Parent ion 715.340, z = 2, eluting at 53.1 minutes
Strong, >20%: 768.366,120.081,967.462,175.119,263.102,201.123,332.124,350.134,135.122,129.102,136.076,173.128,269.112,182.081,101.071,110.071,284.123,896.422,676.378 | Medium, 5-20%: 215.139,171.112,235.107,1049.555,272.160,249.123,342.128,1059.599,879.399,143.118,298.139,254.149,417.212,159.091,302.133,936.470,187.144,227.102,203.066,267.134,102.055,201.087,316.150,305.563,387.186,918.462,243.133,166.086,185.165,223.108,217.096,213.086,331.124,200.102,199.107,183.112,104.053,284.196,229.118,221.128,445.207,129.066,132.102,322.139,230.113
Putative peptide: FDSLAQPSFFDR [99%]
Chemical formula: C66H92N16O20 | Theoretical neutral mass: 1428.6674 Da | Bond coverage: 6 of 11 | Source protein: Collagen alpha-2(VI) chain (Col6a2, Q02788) | Location: 1017-1028 | Measured neutral mass: 1428.665 Da | Specificity: one end was not made by the enzyme | Residues whose order the peaks leave open: F1-D2, P7-D11
Peak labels:
- 101.07: immonium Q
- 120.08: immonium F
- 175.12: y1+
- 235.11: a2+
- 254.15: int(SLA-H2O)
- 263.10: b2+
- 272.16: int(SLA)
- 298.14: int(DSL-H2O)
- 316.15: int(DSL)
- 322.14: a3+
- 332.12: b3-H2O+
- 350.13: b3+
- 387.19: int(DSLA)
- 445.21: b4-H2O+
- 768.37: y6+
- 879.40: y7-NH3+
- 896.42: y7+
- 967.46: y8+

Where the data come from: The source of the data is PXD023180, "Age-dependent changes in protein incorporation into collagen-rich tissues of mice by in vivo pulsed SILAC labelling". The sample was taken from Mus musculus. Sample conditions: treatment: pulsed SILAC heavy lysine diet. Protease: trypsin. Peptides were fragmented with HCD.